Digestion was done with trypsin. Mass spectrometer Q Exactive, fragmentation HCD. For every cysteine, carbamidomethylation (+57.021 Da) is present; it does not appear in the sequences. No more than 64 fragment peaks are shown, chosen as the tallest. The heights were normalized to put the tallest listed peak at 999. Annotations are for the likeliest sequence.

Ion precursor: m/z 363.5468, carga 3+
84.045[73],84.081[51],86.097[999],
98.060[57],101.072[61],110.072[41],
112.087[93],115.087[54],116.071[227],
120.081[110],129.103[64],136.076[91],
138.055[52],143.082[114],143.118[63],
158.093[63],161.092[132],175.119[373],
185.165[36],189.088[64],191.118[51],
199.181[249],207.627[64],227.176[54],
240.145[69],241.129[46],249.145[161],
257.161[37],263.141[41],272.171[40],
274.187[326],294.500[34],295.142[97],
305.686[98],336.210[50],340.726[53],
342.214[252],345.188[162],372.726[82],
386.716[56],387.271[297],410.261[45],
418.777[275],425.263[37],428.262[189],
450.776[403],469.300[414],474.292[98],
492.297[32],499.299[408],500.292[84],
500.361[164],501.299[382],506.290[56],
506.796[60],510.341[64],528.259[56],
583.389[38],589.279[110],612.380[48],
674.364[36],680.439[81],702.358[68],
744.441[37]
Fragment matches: 175.119 -> y1+, 274.187 -> y2+, 387.271 -> y3+, 500.361 -> y4+, 744.441 -> y6+, 372.726 -> y6++, 450.776 -> y7++, 501.299 -> y8++, 189.088 -> b2+, 345.188 -> b3+, 589.279 -> b5+, 295.142 -> b5++, 702.358 -> b6+, 158.093 -> y1-NH3+, 257.161 -> y2-NH3+, 583.389 -> y5-CH4SO+, 340.726 -> y6-CH4SO++, 418.777 -> y7-CH4SO++, 469.300 -> y8-CH4SO++, 492.297 -> y8-H2O++, 161.092 -> a2+, 674.364 -> a6+, 342.214 -> precursor-CH4SO+++, 199.181 -> int LL-CO, 227.176 -> int LL, 86.097 -> immonium L/I, 112.087 -> immonium R-NH3
Best hit: STRPM(+15.99)LLVR [highly likely, 90%]; alternatively STRP(+15.99)MLLVR [less likely, 5%]
Mods: oxidation on M5; Chemical formula: C46H85N15O13S; Mass error: +1.3 ppm; Explained intensity: 64%; Observed mass: 1087.619 Da; Stretches of unproven order: P4-M5